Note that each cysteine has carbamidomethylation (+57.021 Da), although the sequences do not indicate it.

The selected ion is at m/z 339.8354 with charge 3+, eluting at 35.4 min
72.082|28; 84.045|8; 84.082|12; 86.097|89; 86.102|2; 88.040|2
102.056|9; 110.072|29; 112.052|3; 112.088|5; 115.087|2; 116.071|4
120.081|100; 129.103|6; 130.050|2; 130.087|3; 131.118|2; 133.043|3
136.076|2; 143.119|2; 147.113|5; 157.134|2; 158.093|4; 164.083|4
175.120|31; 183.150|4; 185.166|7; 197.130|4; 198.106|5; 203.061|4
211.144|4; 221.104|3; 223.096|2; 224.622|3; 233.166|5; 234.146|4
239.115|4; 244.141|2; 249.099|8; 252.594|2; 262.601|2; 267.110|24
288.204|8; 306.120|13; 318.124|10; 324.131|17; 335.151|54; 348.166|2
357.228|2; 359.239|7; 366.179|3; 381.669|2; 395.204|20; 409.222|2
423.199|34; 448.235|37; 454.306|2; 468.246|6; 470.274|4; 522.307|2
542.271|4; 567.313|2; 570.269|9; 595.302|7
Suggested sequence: HEGVFICR - confident, 99%
PTMs: only the fixed ones
Formula: C44H68N14O12S
Theoretical neutral mass: 1016.4862 Da
Precursor mass error: -1.8 ppm
Bonds covered: 6 of 7
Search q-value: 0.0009
Protein: rRNA 2'-O-methyltransferase fibrillarin (FBL, P22087)
Position in protein: 93-100
Measured neutral mass: 1016.484 Da
Order taken from the database: H1-E2
Peak annotations: 72.08 -> imm. V, 84.05 -> imm. E-18, 86.10 -> imm. L/I, 102.06 -> imm. E, 110.07 -> imm. H, 112.09 -> imm. R-17, 120.08 -> imm. F, 133.04 -> imm. C(cam), 158.09 -> y1-17, 175.12 -> y1, 224.62 -> y3(2+), 239.12 -> a2, 249.10 -> b2-18, 267.11 -> b2, 306.12 -> b3-18, 318.12 -> y2-17, 324.13 -> b3, 335.15 -> y2, 395.20 -> a4, 423.20 -> b4, 448.24 -> y3, 542.27 -> a5, 570.27 -> b5, 595.30 -> y4

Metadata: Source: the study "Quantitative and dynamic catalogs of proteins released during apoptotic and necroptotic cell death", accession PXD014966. Sample source (organism): Homo sapiens. Experimental condition: time: 7 h; method: label-free. Cleavage enzyme: trypsin. Fragmentation was carried out by HCD.